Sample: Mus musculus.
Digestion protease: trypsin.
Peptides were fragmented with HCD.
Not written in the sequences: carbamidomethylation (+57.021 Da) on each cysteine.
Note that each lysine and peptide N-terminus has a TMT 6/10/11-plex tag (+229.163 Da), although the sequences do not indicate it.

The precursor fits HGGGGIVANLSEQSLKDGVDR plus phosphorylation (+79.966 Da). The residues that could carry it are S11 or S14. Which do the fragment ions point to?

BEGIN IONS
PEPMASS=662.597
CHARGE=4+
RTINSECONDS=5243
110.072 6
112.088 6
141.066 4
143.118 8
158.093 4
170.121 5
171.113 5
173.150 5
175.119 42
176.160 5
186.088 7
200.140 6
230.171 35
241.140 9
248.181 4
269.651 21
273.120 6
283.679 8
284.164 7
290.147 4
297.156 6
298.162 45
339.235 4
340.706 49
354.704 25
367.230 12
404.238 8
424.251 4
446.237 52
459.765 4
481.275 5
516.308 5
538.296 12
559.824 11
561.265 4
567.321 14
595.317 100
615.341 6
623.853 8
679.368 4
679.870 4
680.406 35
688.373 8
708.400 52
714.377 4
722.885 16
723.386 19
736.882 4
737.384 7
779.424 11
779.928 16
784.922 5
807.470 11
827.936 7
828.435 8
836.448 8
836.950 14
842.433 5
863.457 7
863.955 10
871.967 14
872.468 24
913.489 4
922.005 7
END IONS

The modification must be on S11, not on S14, to fit y_8++ at 559.824, y_9++ at 623.853 and y_10++ at 688.373. The modification is assigned to S11: HGGGGIVANLS[Phospho]EQSLKDGVDR.

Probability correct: 95%
Labelled peaks: 110.072 (imm. H); 112.088 (imm. R-NH3); 143.118 (GI-CO internal); 158.093 (y_1-NH3); 171.113 (GI internal); 175.119 (y_1); 186.088 (AN internal); 230.171 (tag ion); 241.140 (b_3++); 269.651 (b_4++); 273.120 (y_2-NH3); 290.147 (y_2); 298.162 (b_5++); 339.235 (a_1); 354.704 (b_6++); 367.230 (b_1); 404.238 (b_7++); 424.251 (b_2); 446.237 (y_4); 459.765 (y_6++); 481.275 (b_3); 516.308 (y_7++); 538.296 (b_4); 559.824 (y_8++); 561.265 (y_5); 567.321 (a_5); 595.317 (b_5); 615.341 (y_9-NH3++); 623.853 (y_9++); 679.368 (y_10-H2O++); 679.870 (y_10-H2O++ M+1); 680.406 (a_6); 688.373 (y_10++); 708.400 (b_6); 722.885 (y_11-H3PO4++); 723.386 (y_11-H3PO4++ M+1); 779.424 (y_12-H3PO4++); 779.928 (y_12-H3PO4++ M+1); 807.470 (b_7); 836.448 (y_13-H3PO4++); 836.950 (y_13-H3PO4++ M+1); 871.967 (y_14-H3PO4++); 872.468 (y_14-H3PO4++ M+1)